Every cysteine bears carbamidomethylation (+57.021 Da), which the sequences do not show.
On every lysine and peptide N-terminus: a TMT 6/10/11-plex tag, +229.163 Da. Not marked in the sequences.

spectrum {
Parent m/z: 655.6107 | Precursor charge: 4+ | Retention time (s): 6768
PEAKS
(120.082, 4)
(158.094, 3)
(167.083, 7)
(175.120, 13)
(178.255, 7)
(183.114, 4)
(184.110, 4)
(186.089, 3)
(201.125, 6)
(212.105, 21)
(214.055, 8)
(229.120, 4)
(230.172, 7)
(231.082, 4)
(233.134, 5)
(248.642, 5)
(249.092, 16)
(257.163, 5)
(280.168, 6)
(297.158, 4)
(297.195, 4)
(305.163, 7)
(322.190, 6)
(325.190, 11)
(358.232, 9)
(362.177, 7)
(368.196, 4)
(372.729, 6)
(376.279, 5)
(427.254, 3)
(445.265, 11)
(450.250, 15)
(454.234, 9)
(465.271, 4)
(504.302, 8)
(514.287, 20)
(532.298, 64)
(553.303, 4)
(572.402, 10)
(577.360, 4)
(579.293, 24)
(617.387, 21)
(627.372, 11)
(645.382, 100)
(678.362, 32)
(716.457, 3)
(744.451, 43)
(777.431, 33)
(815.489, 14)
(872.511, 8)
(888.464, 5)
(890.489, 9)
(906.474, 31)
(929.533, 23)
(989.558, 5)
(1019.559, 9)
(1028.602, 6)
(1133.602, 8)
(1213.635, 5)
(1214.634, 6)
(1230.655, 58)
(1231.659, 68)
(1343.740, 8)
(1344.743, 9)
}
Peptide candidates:
- QSSIVAGGVTM[Oxidation]LPNIEVVEQFR, probability 99%
Mass error: +7.5 ppm
Cleavages seen: 20 of 21
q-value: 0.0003
Taxon: Desulfitobacterium hafniense
Precursor neutral mass: 2618.414 Da
Termini: one end was not made by the enzyme
Residues the ladder does not order: T10-M11
Peaks accounted for: 645.382 b4 | 1231.659 y10 iso1 | 532.298 b3 | 1230.655 y10 | 744.451 b5 | 777.431 y6 | 678.362 y5 | 906.474 y7 | 579.293 y4 | 929.533 b8 | 212.105 int(PN) | 617.387 a4 | 514.287 b3-H2O | 249.092 int(TM[Oxidation]) | 450.250 y3 | 815.489 b6 | 175.120 y1 | 325.190 int(LPN) | 445.265 b2 | 627.372 b4-H2O | 1344.743 y11 iso1 | 454.234 int(PNIE) | 1019.559 y8 | 358.232 b1 | 872.511 b7 | 504.302 a3 | 1133.602 y9 | 1343.740 y11 | 305.163 y2-NH3 | 230.172 cleaved tag | 362.177 int(TM[Oxidation]L) | 201.125 int(SI) | 1214.634 y10-NH3 iso1 | 1028.602 b9 | 322.190 y2 | 1213.635 y10-NH3 | 888.464 y7-H2O | 229.120 int(EV) | 184.110 int(PN-CO) | 553.303 int(PNIEV) | 183.114 int(SI-H2O) | 231.082 int(TM[Oxidation]-H2O) | 120.082 imm F | 186.089 int(AGG) | 716.457 a5 | 158.094 y1-NH3 | 427.254 b2-H2O

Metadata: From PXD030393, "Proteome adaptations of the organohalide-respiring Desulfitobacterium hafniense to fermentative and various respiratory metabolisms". The sample is from Desulfitobacterium hafniense DCB-2. Experimental condition: strain: DCB-2; material: cells; extract: OFF-Gel peptide fraction; fraction: 02. Digestion protease: trypsin. Spectra from Orbitrap Fusion Lumos, fragmentation method HCD.